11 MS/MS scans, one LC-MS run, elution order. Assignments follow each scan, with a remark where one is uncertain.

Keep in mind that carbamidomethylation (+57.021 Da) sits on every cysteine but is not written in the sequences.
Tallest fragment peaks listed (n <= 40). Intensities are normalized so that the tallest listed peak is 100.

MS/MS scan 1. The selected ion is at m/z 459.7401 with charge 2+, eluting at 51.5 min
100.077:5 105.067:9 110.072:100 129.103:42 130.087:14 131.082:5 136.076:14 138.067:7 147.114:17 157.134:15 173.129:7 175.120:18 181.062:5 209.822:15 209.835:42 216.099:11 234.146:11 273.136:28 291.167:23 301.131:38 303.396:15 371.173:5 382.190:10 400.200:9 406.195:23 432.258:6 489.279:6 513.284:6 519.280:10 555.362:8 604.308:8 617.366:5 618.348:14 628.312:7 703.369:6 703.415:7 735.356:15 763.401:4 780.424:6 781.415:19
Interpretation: HYVLN[+0.9840]GSK
Confidence in the match: 50%
Close rivals: HYVIN[+0.9840]GSK 50%
The sequence fits with Ile and with Leu.
Measured neutral mass: 917.466 Da
Peaks accounted for under the best match:
mz,ion
110.07,imm. H
129.10,y(1)-H2O
130.09,y(1)-NH3
136.08,imm. Y
147.11,y(1)
234.15,y(2)
273.14,a(2)
291.17,y(3)
301.13,b(2)
382.19,b(3)-H2O
400.20,b(3)
406.20,y(4)
513.28,b(4)
519.28,y(5)
618.35,y(6)
628.31,b(5)
763.40,y(7)-H2O
781.42,y(7)

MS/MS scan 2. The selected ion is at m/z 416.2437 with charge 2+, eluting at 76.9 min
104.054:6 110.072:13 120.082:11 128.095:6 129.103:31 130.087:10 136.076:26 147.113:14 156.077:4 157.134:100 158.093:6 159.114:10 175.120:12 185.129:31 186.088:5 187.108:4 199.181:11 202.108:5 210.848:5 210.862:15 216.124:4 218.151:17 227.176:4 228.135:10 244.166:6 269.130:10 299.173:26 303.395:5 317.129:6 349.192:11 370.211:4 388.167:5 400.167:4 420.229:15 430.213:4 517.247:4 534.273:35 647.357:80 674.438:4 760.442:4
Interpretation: ALLNAMAK
Confidence in the match: 99%
Monoisotopic mass: 830.4684 Da | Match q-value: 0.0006 | Measured neutral mass: 830.473 Da
Peaks accounted for:
mz,ion
104.05,imm. M
129.10,y(1)-H2O
130.09,y(1)-NH3
147.11,y(1)
157.13,a(2)
158.09,internal NA-CO
185.13,b(2)
186.09,internal NA
199.18,internal LL-CO
218.15,y(2)
227.18,internal LL
228.14,internal LN
299.17,internal LNA
317.13,internal NAM
349.19,y(3)
388.17,internal NAMA
420.23,y(4)
430.21,internal LNAM
517.25,y(5)-NH3
534.27,y(5)
647.36,y(6)
760.44,y(7)

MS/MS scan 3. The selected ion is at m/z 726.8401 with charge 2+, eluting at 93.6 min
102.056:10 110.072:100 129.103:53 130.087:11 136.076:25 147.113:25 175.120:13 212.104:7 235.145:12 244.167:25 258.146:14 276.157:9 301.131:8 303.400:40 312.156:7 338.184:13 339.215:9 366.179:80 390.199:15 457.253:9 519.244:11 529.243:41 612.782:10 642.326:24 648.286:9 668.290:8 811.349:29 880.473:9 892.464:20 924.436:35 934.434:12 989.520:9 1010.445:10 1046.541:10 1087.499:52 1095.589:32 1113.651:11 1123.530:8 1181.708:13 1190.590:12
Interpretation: [+27.9949]-SLHYLYEENEK
Confidence in the match: 85%
Monoisotopic mass: 1451.6569 Da | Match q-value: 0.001 | Measured neutral mass: 1451.666 Da
Peaks accounted for:
mz,ion
102.06,imm. E
110.07,imm. H
129.10,y(1)-H2O
130.09,y(1)-NH3
136.08,imm. Y
147.11,y(1)
258.15,y(2)-H2O
276.16,y(2)
301.13,internal HY
338.18,a(3)
366.18,b(3)
390.20,y(3)
519.24,y(4)
529.24,b(4)
612.78,y(9)++
642.33,b(5)
648.29,y(5)
811.35,y(6)
924.44,y(7)
934.43,b(7)
1087.50,y(8)

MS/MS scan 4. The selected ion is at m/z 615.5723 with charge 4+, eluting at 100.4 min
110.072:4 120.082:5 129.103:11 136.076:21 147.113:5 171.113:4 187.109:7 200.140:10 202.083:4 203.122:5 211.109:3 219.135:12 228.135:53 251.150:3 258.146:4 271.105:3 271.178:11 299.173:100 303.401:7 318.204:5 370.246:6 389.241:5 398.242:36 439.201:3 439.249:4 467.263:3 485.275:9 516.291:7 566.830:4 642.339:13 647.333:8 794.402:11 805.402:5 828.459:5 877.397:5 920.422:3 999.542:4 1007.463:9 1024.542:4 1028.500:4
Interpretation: not identified
Measured neutral mass: 2458.260 Da

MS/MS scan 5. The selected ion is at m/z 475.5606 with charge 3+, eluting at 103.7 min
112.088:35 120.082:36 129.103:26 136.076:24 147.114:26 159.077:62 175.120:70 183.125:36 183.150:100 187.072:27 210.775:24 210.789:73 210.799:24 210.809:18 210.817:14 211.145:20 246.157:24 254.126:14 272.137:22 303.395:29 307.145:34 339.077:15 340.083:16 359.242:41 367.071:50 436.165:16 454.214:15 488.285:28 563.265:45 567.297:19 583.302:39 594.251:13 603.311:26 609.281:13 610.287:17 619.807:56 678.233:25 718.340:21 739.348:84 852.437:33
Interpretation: no peptide assigned
Measured neutral mass: 1423.660 Da

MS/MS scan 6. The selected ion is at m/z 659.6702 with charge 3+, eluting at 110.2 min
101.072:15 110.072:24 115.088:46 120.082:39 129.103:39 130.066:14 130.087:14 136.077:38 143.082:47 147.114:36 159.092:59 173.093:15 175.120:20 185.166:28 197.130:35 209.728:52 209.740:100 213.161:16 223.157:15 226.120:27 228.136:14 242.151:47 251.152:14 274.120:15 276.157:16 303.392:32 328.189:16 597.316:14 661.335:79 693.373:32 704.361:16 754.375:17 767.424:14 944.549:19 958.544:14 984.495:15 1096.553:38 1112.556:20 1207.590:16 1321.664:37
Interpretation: AAVLDWPQGTFCNKIEK
Confidence in the match: 90%
Monoisotopic mass: 1975.9826 Da | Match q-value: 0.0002 | Measured neutral mass: 1975.989 Da
Peaks accounted for:
mz,ion
101.07,imm. Q
115.09,a(2)
120.08,imm. F
129.10,y(1)-H2O
130.09,y(1)-NH3
143.08,b(2)
147.11,y(1)
159.09,imm. W
185.17,internal VL-CO
213.16,internal VL
226.12,internal PQ
242.15,b(3)
276.16,y(2)
328.19,internal VLD
661.34,y(11)++
754.38,y(12)++
1096.55,y(9)
1207.59,y(10)-NH3
1321.66,y(11)

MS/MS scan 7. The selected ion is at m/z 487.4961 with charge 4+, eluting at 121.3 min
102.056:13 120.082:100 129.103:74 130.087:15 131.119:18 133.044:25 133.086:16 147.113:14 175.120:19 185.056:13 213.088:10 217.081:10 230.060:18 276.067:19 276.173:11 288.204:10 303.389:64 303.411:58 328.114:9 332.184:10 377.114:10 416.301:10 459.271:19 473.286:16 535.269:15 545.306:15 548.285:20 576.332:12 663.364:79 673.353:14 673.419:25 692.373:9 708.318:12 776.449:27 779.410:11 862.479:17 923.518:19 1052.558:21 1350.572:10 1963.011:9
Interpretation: ICDTEFKEFLSCIRK via the M+1 peak
Confidence in the match: 99%
Monoisotopic mass: 1944.9438 Da | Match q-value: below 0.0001 | Measured neutral mass: 1945.955 Da (M+1 peak)
Peaks accounted for:
mz,ion
102.06,imm. E
120.08,imm. F
129.10,y(1)-H2O
130.09,y(1)-NH3
133.04,imm. C(cam)
147.11,y(1)
332.18,y(5)++
377.11,internal CDT
416.30,y(3)
576.33,y(4)
663.36,y(5)
776.45,y(6)
779.41,y(12)++
923.52,y(7)
1052.56,y(8)

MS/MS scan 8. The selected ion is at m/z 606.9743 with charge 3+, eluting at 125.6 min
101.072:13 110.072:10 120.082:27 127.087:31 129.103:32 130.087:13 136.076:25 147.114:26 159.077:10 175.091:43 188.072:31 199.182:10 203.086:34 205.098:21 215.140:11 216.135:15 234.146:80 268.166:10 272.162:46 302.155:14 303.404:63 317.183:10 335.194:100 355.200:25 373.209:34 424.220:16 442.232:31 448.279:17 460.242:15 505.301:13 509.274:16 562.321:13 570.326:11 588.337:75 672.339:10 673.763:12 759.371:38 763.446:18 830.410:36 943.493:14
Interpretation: AMVVNMTQLASYSQFK via the M+1 peak
Confidence in the match: 98%
Monoisotopic mass: 1816.8852 Da | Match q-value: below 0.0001 | Measured neutral mass: 1817.901 Da (M+1 peak)
Peaks accounted for:
mz,ion
101.07,imm. Q
120.08,imm. F
129.10,y(1)-H2O
130.09,y(1)-NH3
136.08,imm. Y
147.11,y(1)
175.09,a(2)
203.09,b(2)
272.16,internal LAS
302.16,b(3)
509.27,y(4)
672.34,y(5)
759.37,y(6)
830.41,y(7)
943.49,y(8)

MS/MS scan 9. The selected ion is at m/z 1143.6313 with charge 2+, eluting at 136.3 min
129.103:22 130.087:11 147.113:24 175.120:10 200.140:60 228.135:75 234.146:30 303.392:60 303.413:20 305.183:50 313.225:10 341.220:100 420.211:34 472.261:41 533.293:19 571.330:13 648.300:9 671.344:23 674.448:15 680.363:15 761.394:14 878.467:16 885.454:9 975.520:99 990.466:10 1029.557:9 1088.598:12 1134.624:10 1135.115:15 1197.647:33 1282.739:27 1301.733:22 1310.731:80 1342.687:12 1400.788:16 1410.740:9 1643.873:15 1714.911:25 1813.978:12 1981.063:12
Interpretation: NILMVANEVGRLPPTFLDASK via the M+1 peak
Confidence in the match: 99%
Monoisotopic mass: 2284.2249 Da | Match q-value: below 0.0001 | Measured neutral mass: 2285.248 Da (M+1 peak)
Peaks accounted for:
mz,ion
129.10,y(1)-H2O
130.09,y(1)-NH3
147.11,y(1)
200.14,a(2)
228.14,b(2)
234.15,y(2)
305.18,y(3)
313.23,a(3)
341.22,b(3)
420.21,y(4)
472.26,b(4)
533.29,y(5)
571.33,b(5)
671.34,internal PPTFLD
680.36,y(6)
878.47,y(8)
885.45,b(8)
975.52,y(9)
1029.56,y(19)++
1088.60,y(10)
1197.65,b(11)
1282.74,a(12)
1301.73,y(12)
1310.73,b(12)
1400.79,y(13)
1643.87,y(15)
1714.91,y(16)
1813.98,y(17)
1981.06,b(18)

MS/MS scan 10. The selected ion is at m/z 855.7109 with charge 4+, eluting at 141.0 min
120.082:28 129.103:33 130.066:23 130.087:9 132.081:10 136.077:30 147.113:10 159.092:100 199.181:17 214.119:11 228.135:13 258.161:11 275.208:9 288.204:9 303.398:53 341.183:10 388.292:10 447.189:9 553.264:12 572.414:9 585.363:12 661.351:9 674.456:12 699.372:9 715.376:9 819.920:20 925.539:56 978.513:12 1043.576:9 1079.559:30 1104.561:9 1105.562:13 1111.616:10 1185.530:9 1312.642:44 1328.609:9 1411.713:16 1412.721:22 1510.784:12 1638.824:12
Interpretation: ILKETPATAWVDGLNGLGAVVGNYCMDLAIKK via the M+2 peak
Confidence in the match: 90%
Monoisotopic mass: 3416.7836 Da | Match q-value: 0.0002 | Measured neutral mass: 3418.814 Da (M+2 peak)
Peaks accounted for:
mz,ion
129.10,y(1)-H2O
130.09,y(1)-NH3
136.08,imm. Y
147.11,y(1)
159.09,imm. W
199.18,a(2)
228.14,internal LN
275.21,y(2)
341.18,internal PATA
388.29,y(3)
572.41,y(5)
585.36,b(5)
819.92,y(15)++
925.54,b(9)
978.51,y(8)
1104.56,y(21)++
1111.62,b(10)
1312.64,y(11)
1411.71,y(12)
1412.72,y(12) M+1
1510.78,y(13)
1638.82,y(15)

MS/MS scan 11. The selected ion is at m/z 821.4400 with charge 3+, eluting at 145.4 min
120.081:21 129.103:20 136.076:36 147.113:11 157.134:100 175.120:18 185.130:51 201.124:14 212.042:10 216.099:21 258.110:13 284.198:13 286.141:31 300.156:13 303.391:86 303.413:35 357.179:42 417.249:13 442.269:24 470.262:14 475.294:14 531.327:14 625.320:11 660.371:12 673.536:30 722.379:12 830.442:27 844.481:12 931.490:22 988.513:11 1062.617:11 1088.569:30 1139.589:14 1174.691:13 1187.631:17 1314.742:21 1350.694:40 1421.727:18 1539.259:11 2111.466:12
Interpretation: ALDGIQEVTLAYVDEAIERLDK via the M+1 peak
Confidence in the match: 98%
Monoisotopic mass: 2460.2748 Da | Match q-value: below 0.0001 | Measured neutral mass: 2461.298 Da (M+1 peak)
Peaks accounted for:
mz,ion
129.10,y(1)-H2O
136.08,imm. Y
147.11,y(1)
157.13,a(2)
185.13,b(2)
201.12,internal VT
258.11,internal QE
286.14,internal LDG
300.16,b(3)
357.18,b(4)
442.27,a(5)
470.26,b(5)
531.33,y(4)
660.37,y(5)
1088.57,y(9)
1187.63,y(10)
1350.69,y(11)
1421.73,y(12)

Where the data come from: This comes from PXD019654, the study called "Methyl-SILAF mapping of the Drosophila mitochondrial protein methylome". The sample originates from Drosophila melanogaster. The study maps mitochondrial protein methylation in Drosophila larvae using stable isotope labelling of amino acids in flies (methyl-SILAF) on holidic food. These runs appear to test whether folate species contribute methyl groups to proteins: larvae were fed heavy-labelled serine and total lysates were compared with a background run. The peptides come from proteins digested with trypsin. Fragmentation technique: HCD.